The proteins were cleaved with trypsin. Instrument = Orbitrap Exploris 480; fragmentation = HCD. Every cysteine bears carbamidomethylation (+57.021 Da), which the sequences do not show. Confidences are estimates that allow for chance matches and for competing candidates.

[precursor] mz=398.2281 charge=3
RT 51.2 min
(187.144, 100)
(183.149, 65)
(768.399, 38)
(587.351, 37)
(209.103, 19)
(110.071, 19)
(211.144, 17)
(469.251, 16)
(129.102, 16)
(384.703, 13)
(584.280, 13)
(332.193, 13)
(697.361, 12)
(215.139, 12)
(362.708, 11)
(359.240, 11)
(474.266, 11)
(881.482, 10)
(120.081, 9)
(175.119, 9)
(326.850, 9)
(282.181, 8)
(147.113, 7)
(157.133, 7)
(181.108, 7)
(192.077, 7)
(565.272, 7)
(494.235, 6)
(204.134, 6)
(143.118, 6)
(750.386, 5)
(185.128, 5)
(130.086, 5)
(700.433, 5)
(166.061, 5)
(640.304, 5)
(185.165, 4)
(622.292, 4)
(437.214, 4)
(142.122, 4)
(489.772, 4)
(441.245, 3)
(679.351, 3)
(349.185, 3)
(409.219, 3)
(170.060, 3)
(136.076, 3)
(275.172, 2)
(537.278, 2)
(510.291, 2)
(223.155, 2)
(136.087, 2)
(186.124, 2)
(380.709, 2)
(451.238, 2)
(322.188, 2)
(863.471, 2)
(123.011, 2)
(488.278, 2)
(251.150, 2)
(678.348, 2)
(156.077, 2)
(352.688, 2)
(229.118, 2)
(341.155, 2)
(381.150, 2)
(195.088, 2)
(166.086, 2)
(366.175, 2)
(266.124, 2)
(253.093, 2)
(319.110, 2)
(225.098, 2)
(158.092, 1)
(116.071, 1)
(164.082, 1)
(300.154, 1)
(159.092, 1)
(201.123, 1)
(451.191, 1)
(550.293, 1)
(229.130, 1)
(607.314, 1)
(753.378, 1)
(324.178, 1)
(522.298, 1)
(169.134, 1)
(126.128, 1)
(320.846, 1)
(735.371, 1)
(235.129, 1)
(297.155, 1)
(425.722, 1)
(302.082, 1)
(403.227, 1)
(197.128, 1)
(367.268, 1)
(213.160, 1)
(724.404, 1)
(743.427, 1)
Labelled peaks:
- 110.071: imm H
- 129.102: y1-H2O
- 130.086: y1-NH3
- 147.113: y1
- 157.133: int. IA-CO
- 183.149: int. LP-CO
- 185.128: int. IA
- 186.124: y2-H2O
- 187.144: a2
- 195.088: int. HG
- 197.128: b2-H2O
- 201.123: int. LD-CO
- 204.134: y2
- 211.144: int. LP
- 215.139: b2
- 225.098: int. DH-CO
- 229.118: int. LD
- 235.129: y5 2+
- 253.093: int. DH
- 266.124: int. HGA
- 275.172: y3
- 282.181: int. PIA
- 300.154: int. ALD
- 326.850: y10 3+
- 332.193: y4
- 349.185: y7 2+
- 366.175: int. LDH
- 381.150: int. DHGA
- 384.703: y8 2+
- 437.214: int. ALDH
- 441.245: y9 2+
- 469.251: y5
- 489.772: y10 2+
- 510.291: int. PIALD
- 584.280: y6
- 679.351: y7-H2O
- 697.361: y7
- 750.386: y8-H2O
- 768.399: y8
- 863.471: y9-H2O
- 881.482: y9
Proposed sequence: TLPIALDHGAGK
Estimated probability: 99%
Precursor neutral mass: 1191.662 Da
Residues the ladder does not order: T1-L2